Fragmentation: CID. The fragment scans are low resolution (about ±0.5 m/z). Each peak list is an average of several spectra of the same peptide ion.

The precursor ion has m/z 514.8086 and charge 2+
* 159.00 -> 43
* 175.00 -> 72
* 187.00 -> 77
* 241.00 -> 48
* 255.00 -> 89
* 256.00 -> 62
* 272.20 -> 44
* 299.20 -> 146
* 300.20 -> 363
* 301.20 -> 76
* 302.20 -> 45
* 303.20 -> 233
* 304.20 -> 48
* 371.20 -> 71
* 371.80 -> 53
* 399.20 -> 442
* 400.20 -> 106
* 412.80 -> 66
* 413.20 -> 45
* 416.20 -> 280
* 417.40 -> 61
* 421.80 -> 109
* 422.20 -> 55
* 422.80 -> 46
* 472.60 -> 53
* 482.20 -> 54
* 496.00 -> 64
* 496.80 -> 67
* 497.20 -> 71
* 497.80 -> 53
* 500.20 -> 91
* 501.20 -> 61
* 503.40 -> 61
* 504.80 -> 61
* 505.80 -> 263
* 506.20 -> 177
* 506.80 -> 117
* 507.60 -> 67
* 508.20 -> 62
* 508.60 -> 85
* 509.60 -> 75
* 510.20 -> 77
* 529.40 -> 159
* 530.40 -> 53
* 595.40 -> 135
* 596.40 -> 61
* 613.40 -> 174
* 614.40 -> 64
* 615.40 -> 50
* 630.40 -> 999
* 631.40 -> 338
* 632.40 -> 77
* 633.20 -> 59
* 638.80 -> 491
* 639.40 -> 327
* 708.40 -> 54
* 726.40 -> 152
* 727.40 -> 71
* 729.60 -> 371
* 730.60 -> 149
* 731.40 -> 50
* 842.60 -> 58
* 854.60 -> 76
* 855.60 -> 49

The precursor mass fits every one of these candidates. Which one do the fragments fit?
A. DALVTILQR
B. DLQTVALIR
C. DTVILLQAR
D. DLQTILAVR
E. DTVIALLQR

DALVTILQR, listed as A. Per candidate, the matched b and y ions number 15 for A, 3 for B, 3 for C, 2 for D and 9 for E.

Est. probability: 0.99
Peak annotations: 159.00 is a2 | 187.00 is b2 | 272.20 is a3 | 300.20 is b3 | 303.20 is y2 | 371.20 is a4 | 399.20 is b4 | 400.20 is b4 iso1 | 416.20 is y3 | 417.40 is y3 iso1 | 421.80 is y7^2+ | 482.20 is b5-H2O | 500.20 is b5 | 505.80 is parent-H2O^2+ | 529.40 is y4 | 530.40 is y4 iso1 | 595.40 is b6-H2O | 596.40 is b6-H2O iso1 | 613.40 is b6 | 614.40 is b6 iso1 | 630.40 is y5 | 631.40 is y5 iso1 | 708.40 is b7-H2O | 726.40 is b7 | 727.40 is b7 iso1 | 729.60 is y6 | 730.60 is y6 iso1 | 842.60 is y7 | 854.60 is b8 | 855.60 is b8 iso1